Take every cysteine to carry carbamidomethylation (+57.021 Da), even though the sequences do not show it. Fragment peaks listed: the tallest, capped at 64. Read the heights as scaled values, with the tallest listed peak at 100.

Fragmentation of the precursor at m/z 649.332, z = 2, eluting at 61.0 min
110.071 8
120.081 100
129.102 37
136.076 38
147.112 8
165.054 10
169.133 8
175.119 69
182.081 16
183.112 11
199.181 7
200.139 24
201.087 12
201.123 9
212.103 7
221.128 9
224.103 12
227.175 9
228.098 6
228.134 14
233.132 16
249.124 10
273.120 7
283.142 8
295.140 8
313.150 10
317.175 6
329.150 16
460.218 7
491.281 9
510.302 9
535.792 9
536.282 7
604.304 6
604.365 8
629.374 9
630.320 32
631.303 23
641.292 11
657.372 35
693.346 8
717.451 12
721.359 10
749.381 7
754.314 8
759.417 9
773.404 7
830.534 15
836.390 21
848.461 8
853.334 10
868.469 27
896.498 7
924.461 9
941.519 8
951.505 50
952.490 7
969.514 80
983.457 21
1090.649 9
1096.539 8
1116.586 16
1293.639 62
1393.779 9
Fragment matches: 120.081 immonium F | 136.076 immonium Y | 182.081 y1+ | 283.142 internal GPQ | 295.140 internal PNT-H2O | 313.150 internal PNT | 329.150 y2+ | 460.218 internal FPNT | 510.302 b5+ | 629.374 a6+ | 641.292 y5+ | 657.372 b6+ | 868.469 b8+ | 941.519 a9+ | 951.505 b9-H2O+ | 952.490 b9-NH3+ | 969.514 b9+ | 1116.586 b10+
Possible identities:
- KVGPQFPNTFY - almost certain, 99%
Calculated mass: 1296.6503 Da; Intensity explained: 42%; Bond coverage: 5 of 10; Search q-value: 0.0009; Measured neutral mass: 1296.649 Da; Termini: one end was not made by the enzyme; Order not shown by the fragments: K1-Q5, P7-N8

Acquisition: Digest: trypsin. Instrument for these spectra: Orbitrap Exploris 480.